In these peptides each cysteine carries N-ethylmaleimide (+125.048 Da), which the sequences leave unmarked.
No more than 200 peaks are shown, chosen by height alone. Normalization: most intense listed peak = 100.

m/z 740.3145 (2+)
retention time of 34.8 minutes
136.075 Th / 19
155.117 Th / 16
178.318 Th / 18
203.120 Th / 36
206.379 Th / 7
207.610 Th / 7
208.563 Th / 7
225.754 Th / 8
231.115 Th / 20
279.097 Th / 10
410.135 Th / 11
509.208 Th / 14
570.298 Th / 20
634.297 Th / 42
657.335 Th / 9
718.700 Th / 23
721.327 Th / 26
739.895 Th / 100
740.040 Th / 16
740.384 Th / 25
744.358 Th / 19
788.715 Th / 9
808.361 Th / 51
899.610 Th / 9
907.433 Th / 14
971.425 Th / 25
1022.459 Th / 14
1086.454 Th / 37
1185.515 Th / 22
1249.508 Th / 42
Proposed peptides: {"VMYDYSSPGSAM[+15.9949]R": "99%"}
Elemental formula: C62H94N16O22S2; Theoretical neutral mass: 1478.6170 Da; Error: -1.7 ppm; Intensity explained: 62%; Bonds covered: 6 of 12; Precursor neutral mass: 1478.614 Da; Residues whose order the peaks leave open: V1-M2, P8-R13
Assignments:
m/z 136.08: imm Y
m/z 203.12: a2+
m/z 231.12: b2+
m/z 279.10: internal YD
m/z 410.14: internal MYD
m/z 509.21: b4+
m/z 570.30: y6-CH4SO+
m/z 634.30: y6+
m/z 657.34: y7-CH4SO+
m/z 721.33: y7+
m/z 744.36: y8-CH4SO+
m/z 808.36: y8+
m/z 971.43: y9+
m/z 1022.46: y10-CH4SO+
m/z 1086.45: y10+
m/z 1185.52: y11-CH4SO+
m/z 1249.51: y11+

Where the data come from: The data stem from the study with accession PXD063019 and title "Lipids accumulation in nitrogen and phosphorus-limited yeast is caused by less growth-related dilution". Species listed for the study: Yarrowia lipolytica and Rhodotorula toruloides. The sample: strain: IFO0880; material: cells; method: label-free data-dependent acquisition, Orbitrap Fusion Lumos. The proteins underwent trypsin digestion. Ions fragmented via HCD.